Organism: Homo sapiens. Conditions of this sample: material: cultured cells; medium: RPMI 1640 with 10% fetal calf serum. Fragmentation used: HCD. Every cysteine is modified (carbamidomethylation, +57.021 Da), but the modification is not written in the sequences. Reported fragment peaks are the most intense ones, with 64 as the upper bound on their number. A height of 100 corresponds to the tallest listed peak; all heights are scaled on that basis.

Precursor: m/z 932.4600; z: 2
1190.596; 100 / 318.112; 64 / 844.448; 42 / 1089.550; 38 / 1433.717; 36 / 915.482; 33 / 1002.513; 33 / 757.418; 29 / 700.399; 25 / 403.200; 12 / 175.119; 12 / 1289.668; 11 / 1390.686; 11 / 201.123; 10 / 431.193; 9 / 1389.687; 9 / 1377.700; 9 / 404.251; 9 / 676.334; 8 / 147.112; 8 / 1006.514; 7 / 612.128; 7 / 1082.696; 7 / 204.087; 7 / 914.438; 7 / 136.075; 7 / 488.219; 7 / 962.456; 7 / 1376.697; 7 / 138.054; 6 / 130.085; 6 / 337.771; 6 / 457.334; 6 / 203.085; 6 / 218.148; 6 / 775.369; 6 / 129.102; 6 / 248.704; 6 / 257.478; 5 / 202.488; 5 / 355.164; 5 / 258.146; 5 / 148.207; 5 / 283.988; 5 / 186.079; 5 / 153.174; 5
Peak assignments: 147.112 (y1), 218.148 (y2), 404.251 (y4), 700.399 (y7), 757.418 (y8), 844.448 (y9), 915.482 (y10), 1002.513 (y11), 1089.550 (y12), 1190.596 (y13), 1289.668 (y14), 1376.697 (y15), 1433.717 (y16), 203.085 (b2), 318.112 (b3), 431.193 (b4), 488.219 (b5), 775.369 (b8), 129.102 (y1-H2O), 130.085 (y1-NH3), 201.123 (y2-NH3), 403.200 (a4), 258.146 (int. IGS), 1377.700 (y15 isotope)
Best hit: MADIGSVTSSASGPAQSVAK
Probability correct: 0.99
Modifications: none | Molecular formula: C76H130N22O30S | Monoisotopic mass: 1862.9044 Da | Error: +0.6 ppm | Intensity explained: 78% | Backbone bonds with an ion: 15 of 19 | From protein: RRP12-like protein (RRP12, Q5JTH9) | Neutral mass: 1862.905 Da | Stretches of unproven order: M1-A2, P14-Q16, S17-V18